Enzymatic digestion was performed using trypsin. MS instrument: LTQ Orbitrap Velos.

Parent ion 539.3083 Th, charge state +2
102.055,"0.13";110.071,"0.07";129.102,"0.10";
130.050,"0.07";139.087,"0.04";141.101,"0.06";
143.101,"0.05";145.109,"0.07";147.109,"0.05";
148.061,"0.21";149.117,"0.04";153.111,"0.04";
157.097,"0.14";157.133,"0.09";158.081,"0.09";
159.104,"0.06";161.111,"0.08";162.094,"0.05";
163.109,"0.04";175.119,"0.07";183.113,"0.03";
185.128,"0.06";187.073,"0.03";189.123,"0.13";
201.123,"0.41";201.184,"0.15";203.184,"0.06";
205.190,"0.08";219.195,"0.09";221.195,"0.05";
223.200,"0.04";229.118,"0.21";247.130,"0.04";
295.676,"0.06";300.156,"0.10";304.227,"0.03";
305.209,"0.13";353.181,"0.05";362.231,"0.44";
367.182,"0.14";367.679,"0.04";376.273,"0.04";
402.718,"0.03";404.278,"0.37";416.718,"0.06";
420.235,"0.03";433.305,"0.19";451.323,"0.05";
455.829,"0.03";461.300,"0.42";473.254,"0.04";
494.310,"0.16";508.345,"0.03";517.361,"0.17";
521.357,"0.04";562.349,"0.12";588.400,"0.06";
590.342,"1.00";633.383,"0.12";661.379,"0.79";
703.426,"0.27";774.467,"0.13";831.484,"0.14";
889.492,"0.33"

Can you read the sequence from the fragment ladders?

The precursor ion (m/z 539.3083, charge 2+) has a neutral mass of 1076.602 Da.

b series, read from the N-terminus, starting from a proton (1.007):
b1 404.278: +403.271 = V with the terminal +304.21
b2 517.361: +113.083 = L/I
b3 588.400: +71.039 = A
b4 703.426: +115.026 = D
b5 774.467: +71.041 = A
b6 831.484: +57.017 = G
Beyond the last b ion, up to the whole peptide (MH+, less water): 228.11 = a gap, perhaps D + L/I, or E + V

These singly charged ions give only part of the sequence: (itraq8)-VLADAG[228.11]. Leu and Ile weigh the same, so both are written L.

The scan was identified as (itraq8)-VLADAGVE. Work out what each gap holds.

228.11 Da is VE, whose residues add up to 228.111.
The peptide's calculated mass is 1076.602 Da.

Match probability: 0.99
Peak assignments: [(148.061, "y1"), (247.130, "y2"), (404.278, "b1"), (517.361, "b2"), (588.400, "b3"), (703.426, "b4"), (774.467, "b5"), (831.484, "b6"), (130.050, "y1-H2O"), (229.118, "y2-H2O"), (102.055, "imm. E"), (305.209, "whole tag")]